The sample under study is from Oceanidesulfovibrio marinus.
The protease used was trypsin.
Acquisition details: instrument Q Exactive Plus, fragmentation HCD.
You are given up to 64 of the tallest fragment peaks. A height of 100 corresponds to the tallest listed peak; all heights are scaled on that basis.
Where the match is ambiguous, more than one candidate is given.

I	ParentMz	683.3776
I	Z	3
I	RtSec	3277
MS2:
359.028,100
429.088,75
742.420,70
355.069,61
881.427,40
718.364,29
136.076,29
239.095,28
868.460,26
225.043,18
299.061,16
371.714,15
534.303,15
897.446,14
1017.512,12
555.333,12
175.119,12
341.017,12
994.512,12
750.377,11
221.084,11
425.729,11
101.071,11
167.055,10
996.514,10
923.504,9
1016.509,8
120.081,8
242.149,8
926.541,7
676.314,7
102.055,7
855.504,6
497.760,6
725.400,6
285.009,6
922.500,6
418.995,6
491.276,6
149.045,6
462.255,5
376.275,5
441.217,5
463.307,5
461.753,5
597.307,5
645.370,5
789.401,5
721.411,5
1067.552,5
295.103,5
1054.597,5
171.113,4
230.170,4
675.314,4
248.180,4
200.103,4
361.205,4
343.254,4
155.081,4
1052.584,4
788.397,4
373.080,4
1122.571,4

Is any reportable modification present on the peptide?
Yes, as follows: a TMT 6/10/11-plex tag on the N-terminus.

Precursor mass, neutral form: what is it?
Neutral mass = 3 × (m/z − 1.00728) = 2047.111 Da.

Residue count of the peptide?
Number of residues: 16.

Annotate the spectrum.
175.12 → y1 +R
645.37 → y6
742.42 → y7 +P
371.71 → y7++
855.50 → y8 +L
926.54 → y9 +A
1054.60 → y10 +Q
718.36 → b4
881.43 → b5 +Y
994.51 → b6 +L
1122.57 → b7 +Q
725.40 → y7-NH3
462.26 → a2
101.07 → immonium Q
102.06 → immonium E
136.08 → immonium Y
230.17 → intact tag

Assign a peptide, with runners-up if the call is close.
[+229.1629]-EMLDYLQALPGVQSVR (very likely, 90%)